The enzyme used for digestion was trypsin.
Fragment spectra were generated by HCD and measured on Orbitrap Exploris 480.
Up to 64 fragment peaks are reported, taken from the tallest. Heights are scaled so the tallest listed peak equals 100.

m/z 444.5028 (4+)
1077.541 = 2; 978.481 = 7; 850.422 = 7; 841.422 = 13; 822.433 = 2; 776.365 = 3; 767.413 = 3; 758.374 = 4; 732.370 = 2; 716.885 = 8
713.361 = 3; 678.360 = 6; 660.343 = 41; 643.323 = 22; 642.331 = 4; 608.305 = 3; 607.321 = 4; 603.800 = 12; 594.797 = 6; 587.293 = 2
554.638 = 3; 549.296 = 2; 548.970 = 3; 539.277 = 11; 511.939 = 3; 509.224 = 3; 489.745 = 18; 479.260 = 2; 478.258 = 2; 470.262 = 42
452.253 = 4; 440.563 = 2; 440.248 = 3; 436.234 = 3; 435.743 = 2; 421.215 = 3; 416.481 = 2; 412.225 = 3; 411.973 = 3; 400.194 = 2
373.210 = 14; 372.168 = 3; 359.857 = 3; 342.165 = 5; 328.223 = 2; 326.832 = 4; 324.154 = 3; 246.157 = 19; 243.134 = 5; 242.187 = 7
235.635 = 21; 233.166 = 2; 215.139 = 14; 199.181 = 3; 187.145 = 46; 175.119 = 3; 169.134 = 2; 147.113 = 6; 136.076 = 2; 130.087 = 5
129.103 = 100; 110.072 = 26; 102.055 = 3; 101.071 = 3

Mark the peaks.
{"147.113": "y1 +K", "373.210": "y3 +PE", "470.262": "y4 +P", "235.635": "y4 2+", "607.321": "y5 +H", "678.360": "y6 +A", "841.422": "y7 +Y", "421.215": "y7 2+", "978.481": "y8 +H", "489.745": "y8 2+", "326.832": "y8 3+", "1077.541": "y9 +V", "539.277": "y9 2+", "359.857": "y9 3+", "603.800": "y10 2+ +E", "660.343": "y11 2+ +L", "440.563": "y11 3+", "716.885": "y12 2+ +L", "478.258": "y12 3+", "767.413": "y13 2+ +T", "511.939": "y13 3+", "554.638": "y14 3+ +K", "242.187": "b2 +LK", "129.103": "y1-H2O", "130.087": "y1-NH3", "452.253": "y4-H2O", "594.797": "y10-H2O 2+", "440.248": "prec-NH3 4+", "187.145": "internal TL-CO", "215.139": "internal TL", "243.134": "internal LE", "324.154": "internal PPE", "328.223": "internal TLL", "372.168": "internal HYA", "479.260": "internal LEVH", "509.224": "internal HYAH", "102.055": "immonium E", "110.072": "immonium H", "136.076": "immonium Y"}

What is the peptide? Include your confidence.
LKTLLEVHYAHPPEK (99%)